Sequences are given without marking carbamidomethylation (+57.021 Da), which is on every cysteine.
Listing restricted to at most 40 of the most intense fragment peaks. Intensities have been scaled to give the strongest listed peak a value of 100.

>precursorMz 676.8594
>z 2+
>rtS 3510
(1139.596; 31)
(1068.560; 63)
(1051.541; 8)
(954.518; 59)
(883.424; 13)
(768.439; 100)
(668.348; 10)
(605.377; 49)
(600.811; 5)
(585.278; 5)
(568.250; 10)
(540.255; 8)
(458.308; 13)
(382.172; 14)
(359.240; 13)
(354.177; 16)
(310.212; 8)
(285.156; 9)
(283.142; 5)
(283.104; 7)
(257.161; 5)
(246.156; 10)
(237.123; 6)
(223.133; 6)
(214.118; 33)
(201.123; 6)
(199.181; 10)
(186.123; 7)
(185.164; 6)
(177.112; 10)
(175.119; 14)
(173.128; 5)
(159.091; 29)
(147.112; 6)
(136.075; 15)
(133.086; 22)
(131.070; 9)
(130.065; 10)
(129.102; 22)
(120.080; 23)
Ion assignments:
175.119  y1 +R
246.156  y2 +A
359.240  y3 +L
458.308  y4 +V
605.377  y5 +F
768.439  y6 +Y
954.518  y7 +W
1068.560  y8 +N
1139.596  y9 +A
214.118  b3 +GGV
285.156  b4 +A
585.278  b6 +NW
1051.541  y8-NH3
382.172  b5-NH3
568.250  b6-NH3
186.123  a3
257.161  a4
668.348  prec-NH3(2+)
120.080  imm(F)
136.075  imm(Y)
159.091  imm(W)
Best hit: GGVANWYFVLAR
Confidence: near certain, 99%
Elemental formula: C65H93N17O15; Error: +0.4 ppm; Share of listed intensity explained: 75%; Bonds covered: 9 of 11; Protein's organism: Drosophila melanogaster; Neutral mass: 1351.704 Da; Cleavage: one end was not made by the enzyme; Order taken from the database: G1-V3

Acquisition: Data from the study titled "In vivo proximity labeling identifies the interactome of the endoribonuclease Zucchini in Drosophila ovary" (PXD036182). Origin (species): Drosophila melanogaster. Sample details: material: ovary; extract: streptavidin-enriched biotinylated peptides. Protease for the digest: trypsin. How were the spectra acquired? On Orbitrap Eclipse, using HCD.